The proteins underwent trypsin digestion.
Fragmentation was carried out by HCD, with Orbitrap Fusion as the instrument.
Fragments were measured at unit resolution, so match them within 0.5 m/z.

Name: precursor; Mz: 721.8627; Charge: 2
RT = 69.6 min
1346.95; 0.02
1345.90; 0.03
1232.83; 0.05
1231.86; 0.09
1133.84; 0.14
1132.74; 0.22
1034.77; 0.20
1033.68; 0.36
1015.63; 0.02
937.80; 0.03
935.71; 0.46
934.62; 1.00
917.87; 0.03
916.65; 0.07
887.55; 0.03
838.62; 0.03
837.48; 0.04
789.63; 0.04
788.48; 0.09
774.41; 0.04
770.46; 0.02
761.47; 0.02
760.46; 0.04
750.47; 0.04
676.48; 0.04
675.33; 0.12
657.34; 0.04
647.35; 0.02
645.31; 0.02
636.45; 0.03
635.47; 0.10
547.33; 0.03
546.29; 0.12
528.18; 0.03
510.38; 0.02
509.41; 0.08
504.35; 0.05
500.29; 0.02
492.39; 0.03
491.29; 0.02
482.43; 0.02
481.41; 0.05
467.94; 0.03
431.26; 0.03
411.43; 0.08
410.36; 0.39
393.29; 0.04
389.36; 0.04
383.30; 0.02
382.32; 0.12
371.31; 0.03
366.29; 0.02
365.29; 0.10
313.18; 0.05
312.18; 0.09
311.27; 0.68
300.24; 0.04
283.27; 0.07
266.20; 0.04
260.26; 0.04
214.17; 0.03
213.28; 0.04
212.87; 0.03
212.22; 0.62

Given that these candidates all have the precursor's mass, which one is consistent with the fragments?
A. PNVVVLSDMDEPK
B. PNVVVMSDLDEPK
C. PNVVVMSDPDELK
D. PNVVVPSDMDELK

D
Matched b and y ions by option: 11 for A, 10 for B, 13 for C and 16 for D.

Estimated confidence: near certain
Annotated peaks: b2+ = 212.22 | y2+ = 260.26 | a3+ = 283.27 | b3+ = 311.27 | y3-H2O+ = 371.31 | a4+ = 382.32 | y3+ = 389.36 | b4-NH3+ = 393.29 | b4+ = 410.36 | b4+ isotope = 411.43 | y8++ = 467.94 | a5+ = 481.41 | b5-NH3+ = 492.39 | y4+ = 504.35 | b5+ = 509.41 | b5+ isotope = 510.38 | y5+ = 635.47 | y5+ isotope = 636.45 | y6+ = 750.47 | y7+ = 837.48 | y7+ isotope = 838.62 | y8-H2O+ = 916.65 | y8+ = 934.62 | y8+ isotope = 935.71 | y9-H2O+ = 1015.63 | y9+ = 1033.68 | y9+ isotope = 1034.77 | y10+ = 1132.74 | y10+ isotope = 1133.84 | y11+ = 1231.86 | y11+ isotope = 1232.83 | y12+ = 1345.90 | y12+ isotope = 1346.95